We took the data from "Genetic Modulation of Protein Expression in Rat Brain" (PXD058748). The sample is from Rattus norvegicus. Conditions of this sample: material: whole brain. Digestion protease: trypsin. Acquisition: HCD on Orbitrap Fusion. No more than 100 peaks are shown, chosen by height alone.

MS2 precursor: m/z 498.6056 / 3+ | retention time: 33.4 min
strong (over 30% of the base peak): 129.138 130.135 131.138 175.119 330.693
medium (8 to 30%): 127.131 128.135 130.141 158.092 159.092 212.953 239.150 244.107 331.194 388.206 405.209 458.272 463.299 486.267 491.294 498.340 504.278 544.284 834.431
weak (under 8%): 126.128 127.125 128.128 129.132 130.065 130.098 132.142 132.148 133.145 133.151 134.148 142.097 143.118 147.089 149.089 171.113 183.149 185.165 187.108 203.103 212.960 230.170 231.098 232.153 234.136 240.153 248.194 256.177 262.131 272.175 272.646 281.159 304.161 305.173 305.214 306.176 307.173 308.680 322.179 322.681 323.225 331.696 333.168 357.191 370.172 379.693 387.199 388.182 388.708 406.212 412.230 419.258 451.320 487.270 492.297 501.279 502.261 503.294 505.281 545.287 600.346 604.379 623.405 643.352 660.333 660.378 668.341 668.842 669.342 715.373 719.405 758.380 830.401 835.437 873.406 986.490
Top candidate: (+304.21)-WIDDVRTER
Assignment confidence: 99%
Could also be: none in contention
Chemical formula: C59[13C]7H105N17[15N]2O20
Bond coverage: 8 of 8
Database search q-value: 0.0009
Ion assignments: 126.128 = reporter ion | 127.125 = reporter ion | 127.131 = reporter ion | 128.128 = reporter ion | 128.135 = reporter ion | 129.132 = reporter ion | 129.138 = reporter ion | 130.135 = reporter ion | 130.141 = reporter ion | 131.138 = reporter ion | 132.142 = reporter ion | 132.148 = reporter ion | 133.145 = reporter ion | 133.151 = reporter ion | 134.148 = reporter ion | 158.092 = y1-NH3 | 159.092 = imm. W | 175.119 = y1 | 203.103 = int(TE-CO) | 231.098 = int(TE) | 256.177 = int(VR) | 272.646 = y4-NH3(2+) | 281.159 = y4(2+) | 304.161 = y2 | 305.214 = cleaved tag | 322.179 = y5-NH3(2+) | 322.681 = y5-NH3(2+) M+1 | 330.693 = y5(2+) | 331.194 = y5(2+) M+1 | 331.696 = y5(2+) M+2 | 379.693 = y6-NH3(2+) | 387.199 = y3-H2O | 388.182 = y3-NH3 | 388.206 = y6(2+) | 388.708 = y6(2+) M+1 | 405.209 = y3 | 406.212 = y3 M+1 | 463.299 = a1 | 486.267 = int(VRTE) | 487.270 = int(VRTE) M+1 | 491.294 = b1 | 492.297 = b1 M+1 | 502.261 = y8(2+) | 544.284 = y4-NH3 | 545.287 = y4-NH3 M+1 | 604.379 = b2 | 643.352 = y5-NH3 | 660.378 = y5 | 719.405 = b3 | 758.380 = y6-NH3 | 834.431 = b4 | 835.437 = b4 M+1 | 873.406 = y7-NH3 | 986.490 = y8-NH3